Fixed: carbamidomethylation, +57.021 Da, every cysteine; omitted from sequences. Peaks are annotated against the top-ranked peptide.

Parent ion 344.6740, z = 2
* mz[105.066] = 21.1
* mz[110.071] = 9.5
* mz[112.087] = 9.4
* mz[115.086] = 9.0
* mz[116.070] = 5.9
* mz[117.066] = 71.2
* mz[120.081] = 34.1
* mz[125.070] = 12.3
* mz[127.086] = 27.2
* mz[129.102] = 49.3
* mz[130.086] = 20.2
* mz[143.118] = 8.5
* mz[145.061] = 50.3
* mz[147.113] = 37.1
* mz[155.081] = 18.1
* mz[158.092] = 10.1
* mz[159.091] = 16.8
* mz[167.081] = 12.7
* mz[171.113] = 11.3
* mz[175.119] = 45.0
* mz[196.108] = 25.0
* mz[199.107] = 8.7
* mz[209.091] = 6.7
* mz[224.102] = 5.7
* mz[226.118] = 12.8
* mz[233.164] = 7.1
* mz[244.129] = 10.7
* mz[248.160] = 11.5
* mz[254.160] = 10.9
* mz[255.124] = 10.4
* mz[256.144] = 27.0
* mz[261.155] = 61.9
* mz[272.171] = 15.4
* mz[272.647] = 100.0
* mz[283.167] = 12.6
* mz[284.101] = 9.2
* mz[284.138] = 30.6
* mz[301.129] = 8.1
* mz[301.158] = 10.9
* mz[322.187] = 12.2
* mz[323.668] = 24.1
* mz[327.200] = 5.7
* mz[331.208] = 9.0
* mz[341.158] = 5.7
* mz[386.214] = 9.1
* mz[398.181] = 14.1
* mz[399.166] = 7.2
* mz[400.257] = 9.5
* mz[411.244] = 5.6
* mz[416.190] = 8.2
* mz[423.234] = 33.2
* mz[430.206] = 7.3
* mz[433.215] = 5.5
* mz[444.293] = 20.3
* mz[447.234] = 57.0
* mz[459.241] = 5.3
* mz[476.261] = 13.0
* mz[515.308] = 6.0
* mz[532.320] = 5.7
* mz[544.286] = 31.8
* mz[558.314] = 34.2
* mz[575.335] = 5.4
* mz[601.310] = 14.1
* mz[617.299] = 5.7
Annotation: 147.113 is y1, 261.155 is y3, 447.234 is y4, 544.286 is y5, 272.647 is y5^2, 601.310 is y6, 301.158 is y6^2, 145.061 is b2, 129.102 is y1-H2O, 130.086 is y1-NH3, 244.129 is y3-NH3, 430.206 is y4-NH3, 224.102 is b3-H2O, 117.066 is a2, 127.086 is GP-CO internal, 155.081 is GP internal, 256.144 is PW-CO internal, 284.138 is PW internal, 301.129 is WGG internal, 341.158 is GPW internal, 398.181 is GPWG internal, 159.091 is Imm-W
Best hit: SGPWGGK
Estimated probability: 0.98
Explained intensity: 55%

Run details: Organism: Homo sapiens. Sample conditions: run type: fraction series; strain: MHCC97H; material: cells; health: hepatocellular carcinoma; method: Q Exactive, data-dependent LC-MS/MS. The fragments were produced by HCD.